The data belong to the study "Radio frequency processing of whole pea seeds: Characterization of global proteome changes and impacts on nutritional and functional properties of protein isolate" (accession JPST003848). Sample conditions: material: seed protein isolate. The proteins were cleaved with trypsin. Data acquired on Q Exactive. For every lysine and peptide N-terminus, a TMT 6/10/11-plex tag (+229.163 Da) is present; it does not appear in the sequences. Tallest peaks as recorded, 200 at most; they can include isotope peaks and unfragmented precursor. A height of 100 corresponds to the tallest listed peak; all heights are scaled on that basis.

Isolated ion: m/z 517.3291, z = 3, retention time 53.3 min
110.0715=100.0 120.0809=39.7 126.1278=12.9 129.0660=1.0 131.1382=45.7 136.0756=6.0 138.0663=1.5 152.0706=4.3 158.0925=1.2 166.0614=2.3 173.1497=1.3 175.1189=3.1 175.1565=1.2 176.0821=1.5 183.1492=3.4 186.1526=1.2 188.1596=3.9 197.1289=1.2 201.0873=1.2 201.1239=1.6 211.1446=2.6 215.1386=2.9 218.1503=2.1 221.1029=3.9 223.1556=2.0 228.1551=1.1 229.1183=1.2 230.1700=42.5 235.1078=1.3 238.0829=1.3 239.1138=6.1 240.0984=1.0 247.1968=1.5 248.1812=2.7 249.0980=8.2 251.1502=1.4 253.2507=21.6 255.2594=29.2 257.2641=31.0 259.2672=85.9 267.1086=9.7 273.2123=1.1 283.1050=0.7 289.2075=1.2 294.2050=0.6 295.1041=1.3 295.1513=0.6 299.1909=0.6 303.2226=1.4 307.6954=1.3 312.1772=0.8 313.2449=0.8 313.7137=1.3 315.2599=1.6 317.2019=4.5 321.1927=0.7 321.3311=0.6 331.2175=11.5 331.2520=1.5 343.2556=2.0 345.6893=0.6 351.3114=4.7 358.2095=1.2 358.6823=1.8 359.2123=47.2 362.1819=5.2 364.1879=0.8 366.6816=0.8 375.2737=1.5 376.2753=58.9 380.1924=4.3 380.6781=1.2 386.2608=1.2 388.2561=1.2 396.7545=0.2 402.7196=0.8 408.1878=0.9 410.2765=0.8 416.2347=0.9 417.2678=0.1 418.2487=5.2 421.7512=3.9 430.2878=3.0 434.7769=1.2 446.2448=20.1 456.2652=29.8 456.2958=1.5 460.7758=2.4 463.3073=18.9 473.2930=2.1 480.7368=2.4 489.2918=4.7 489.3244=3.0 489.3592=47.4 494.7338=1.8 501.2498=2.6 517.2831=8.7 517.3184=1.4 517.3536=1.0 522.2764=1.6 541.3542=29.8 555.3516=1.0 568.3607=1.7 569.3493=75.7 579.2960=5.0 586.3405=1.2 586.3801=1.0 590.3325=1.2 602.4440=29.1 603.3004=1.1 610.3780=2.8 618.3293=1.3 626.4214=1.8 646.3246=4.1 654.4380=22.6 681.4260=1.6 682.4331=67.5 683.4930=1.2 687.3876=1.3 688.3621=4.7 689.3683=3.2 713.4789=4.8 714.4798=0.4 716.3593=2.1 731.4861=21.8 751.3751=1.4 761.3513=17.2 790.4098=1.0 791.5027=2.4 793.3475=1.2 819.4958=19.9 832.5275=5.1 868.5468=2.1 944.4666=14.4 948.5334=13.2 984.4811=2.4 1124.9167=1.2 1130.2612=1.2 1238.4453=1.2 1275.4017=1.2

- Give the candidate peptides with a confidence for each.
  EPLIHEIIK
Confidence: 99%
Other candidates: none found

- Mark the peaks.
  y1 = 376.2753, y2 = 489.3592, y3 = 602.4440, y4 = 731.4861, y5 = 868.5468, y5 2+ = 434.7769, b1 = 359.2123, b2 = 456.2652, b3 = 569.3493, b4 = 682.4331, b5 = 819.4958, b6 = 948.5334, y4-H2O = 713.4789, a1 = 331.2175, a3 = 541.3542, a4 = 654.4380, a5 = 791.5027, PL-CO internal = 183.1492, PL internal = 211.1446, IH-CO internal = 223.1556, HE-CO internal = 239.1138, HE-H2O internal = 249.0980, IH internal = 251.1502, HE internal = 267.1086, IHE-H2O internal = 362.1819, IHE internal = 380.1924, PLIHE internal = 590.3325, immonium H = 110.0715, cleaved tag = 230.1700, tag reporter = 126.1278, tag reporter = 131.1382, y4-H2O iso1 = 714.4798

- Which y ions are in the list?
  y1, y2, y3, y4 and y5.

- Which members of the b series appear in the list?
  b1, b2, b3, b4, b5 and b6.

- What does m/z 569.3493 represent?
  Peak m/z 569.3493 -> b3: the first 3 residues (EPL), charge 1+.